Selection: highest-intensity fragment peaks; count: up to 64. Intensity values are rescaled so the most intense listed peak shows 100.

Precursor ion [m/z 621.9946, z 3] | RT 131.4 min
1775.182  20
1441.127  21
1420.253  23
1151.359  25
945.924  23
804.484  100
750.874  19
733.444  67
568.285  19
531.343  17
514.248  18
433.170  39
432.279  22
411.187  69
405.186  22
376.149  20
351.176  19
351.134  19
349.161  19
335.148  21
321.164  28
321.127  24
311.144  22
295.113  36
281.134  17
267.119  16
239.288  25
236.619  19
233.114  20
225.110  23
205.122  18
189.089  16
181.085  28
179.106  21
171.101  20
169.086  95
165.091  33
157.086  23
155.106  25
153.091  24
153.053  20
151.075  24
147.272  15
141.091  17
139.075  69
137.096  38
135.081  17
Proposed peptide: (ac)-ADFGLEASNIASTIATLK [good]
Modified residues: acetylation on the N-terminus; Theoretical neutral mass: 1862.9626 Da; Bond coverage: 5 of 17; Species: Giardia intestinalis
Annotation: 432.28 y(4), 733.44 y(7), 804.48 y(8), 376.15 b(3), 433.17 b(4)

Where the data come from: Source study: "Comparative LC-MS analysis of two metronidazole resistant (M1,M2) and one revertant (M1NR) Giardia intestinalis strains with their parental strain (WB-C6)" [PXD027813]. Species sampled: Giardia lamblia ATCC 50803. Recorded for this sample: material: trophozoite cells; medium: TYI-S-33; strain: WB-C6; genotype: parental, metronidazole sensitive. For digestion, trypsin was used. Instrument and fragmentation method: Q Exactive Plus, HCD.